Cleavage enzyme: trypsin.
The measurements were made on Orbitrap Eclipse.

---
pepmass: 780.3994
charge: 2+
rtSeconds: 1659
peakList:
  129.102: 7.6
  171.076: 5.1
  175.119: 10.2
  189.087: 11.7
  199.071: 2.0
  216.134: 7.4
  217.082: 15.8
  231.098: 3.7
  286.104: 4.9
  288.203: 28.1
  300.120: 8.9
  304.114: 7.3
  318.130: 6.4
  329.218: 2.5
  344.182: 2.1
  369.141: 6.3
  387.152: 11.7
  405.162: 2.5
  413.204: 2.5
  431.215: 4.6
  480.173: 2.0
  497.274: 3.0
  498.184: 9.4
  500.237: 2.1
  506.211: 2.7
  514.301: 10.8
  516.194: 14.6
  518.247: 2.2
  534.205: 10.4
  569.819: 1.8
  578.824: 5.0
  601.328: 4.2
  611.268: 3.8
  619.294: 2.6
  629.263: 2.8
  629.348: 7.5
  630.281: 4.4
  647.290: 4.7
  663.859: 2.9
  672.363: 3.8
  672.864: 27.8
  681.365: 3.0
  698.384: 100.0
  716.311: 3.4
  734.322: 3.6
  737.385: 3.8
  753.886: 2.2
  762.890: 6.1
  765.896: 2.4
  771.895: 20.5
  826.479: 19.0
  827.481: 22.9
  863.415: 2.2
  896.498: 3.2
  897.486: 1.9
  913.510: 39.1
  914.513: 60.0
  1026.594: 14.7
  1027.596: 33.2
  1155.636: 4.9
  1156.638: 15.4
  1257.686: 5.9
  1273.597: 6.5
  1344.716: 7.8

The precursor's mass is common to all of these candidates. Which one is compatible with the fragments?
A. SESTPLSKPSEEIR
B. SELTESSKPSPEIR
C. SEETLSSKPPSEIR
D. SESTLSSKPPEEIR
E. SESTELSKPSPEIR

SESTELSKPSPEIR, choice E. Number of matched b and y ions: 7 for A, 12 for B, 10 for C, 8 for D and 16 for E.

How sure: high
Peak labels: y1 at 175.12, a2 at 189.09, b2-H2O at 199.07, internal-SK at 216.13, b2 at 217.08, internal-TE at 231.10, b3-H2O at 286.10, y2 at 288.20, internal-EST-H2O at 300.12, b3 at 304.11, internal-EST at 318.13, internal-LSK at 329.22, internal-TEL at 344.18, b4-H2O at 387.15, b4 at 405.16, internal-STEL at 431.22, y4-NH3 at 497.27, a5 at 506.21, y4 at 514.30, b5-H2O at 516.19, b5 at 534.21, y5 at 601.33, a6 at 619.29, b6 at 647.29, y12^2 at 672.36, y6 at 698.38, b7-H2O at 716.31, b7 at 734.32, y7 at 826.48, y8 at 913.51, y9 at 1026.59, y10 at 1155.64